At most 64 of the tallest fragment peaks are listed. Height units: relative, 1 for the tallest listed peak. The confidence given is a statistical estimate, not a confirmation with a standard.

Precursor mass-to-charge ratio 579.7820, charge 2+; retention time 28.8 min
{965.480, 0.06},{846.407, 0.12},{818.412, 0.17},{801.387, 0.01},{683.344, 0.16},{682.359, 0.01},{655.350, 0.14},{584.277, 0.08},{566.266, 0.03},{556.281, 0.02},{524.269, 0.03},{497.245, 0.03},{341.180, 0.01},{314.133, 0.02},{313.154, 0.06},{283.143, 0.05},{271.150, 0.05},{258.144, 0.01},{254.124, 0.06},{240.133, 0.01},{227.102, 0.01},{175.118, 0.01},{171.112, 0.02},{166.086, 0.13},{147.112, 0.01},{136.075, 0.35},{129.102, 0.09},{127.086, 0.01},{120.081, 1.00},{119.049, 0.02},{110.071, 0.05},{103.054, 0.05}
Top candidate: NRPESVYFF
Est. probability: 99%
Chemical formula: C55H75N13O15
Calculated mass: 1157.5506 Da
Precursor error: -1.0 ppm
Cleavages seen: 6 of 8
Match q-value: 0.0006
Protein match: SMB domain-containing protein (F6VTD3)
Organism: Equus caballus
Termini: one end was not made by the enzyme
Order not fixed by the main ion series: N1-R2, P3-E4
Fragment ions: {"y1": 166.086, "y2": 313.154, "b2": 271.150, "b4": 497.245, "b5": 584.277, "b6": 683.344, "b7": 846.407, "b2-NH3": 254.124, "b5-H2O": 566.266, "a5": 556.281, "a6": 655.350, "a7": 818.412, "internal PE": 227.102, "internal PES": 314.133, "imm. F": 120.081, "imm. Y": 136.075}

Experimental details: Sample organism: Equus caballus. Conditions of this sample: material: synovial fluid; extract: ProteoMiner depleted. The proteins had been digested by trypsin. Data acquired on Q Exactive.